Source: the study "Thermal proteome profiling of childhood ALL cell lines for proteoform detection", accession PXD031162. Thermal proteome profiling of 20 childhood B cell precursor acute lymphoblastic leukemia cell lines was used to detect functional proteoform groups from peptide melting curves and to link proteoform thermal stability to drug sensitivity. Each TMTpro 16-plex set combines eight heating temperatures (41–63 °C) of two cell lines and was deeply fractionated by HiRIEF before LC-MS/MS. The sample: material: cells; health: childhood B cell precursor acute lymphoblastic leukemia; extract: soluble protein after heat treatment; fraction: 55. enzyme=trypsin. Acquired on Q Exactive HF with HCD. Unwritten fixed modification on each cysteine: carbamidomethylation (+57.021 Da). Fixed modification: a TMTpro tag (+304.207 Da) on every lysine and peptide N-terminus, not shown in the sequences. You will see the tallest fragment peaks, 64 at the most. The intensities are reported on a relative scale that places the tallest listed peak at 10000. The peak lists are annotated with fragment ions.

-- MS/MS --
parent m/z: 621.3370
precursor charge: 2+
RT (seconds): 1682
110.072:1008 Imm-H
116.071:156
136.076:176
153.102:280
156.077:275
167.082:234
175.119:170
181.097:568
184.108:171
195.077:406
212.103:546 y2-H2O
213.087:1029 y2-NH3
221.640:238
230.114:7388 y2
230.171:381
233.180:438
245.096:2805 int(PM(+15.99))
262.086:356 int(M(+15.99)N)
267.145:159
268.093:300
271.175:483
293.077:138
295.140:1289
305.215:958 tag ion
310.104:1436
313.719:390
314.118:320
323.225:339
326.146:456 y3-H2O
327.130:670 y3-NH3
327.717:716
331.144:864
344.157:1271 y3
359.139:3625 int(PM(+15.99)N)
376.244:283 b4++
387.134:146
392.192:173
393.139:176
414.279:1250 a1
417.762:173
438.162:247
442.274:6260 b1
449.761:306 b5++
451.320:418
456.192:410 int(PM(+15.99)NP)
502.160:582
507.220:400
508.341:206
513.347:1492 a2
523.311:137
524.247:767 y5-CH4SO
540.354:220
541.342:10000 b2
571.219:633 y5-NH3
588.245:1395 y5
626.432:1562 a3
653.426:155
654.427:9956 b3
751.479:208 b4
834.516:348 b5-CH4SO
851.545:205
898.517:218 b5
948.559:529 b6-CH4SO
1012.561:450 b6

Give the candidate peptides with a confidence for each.
HVIPM(+15.99)NPN, probability 99%

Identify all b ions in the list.
b1, b2, b3, b4, b5 and b6.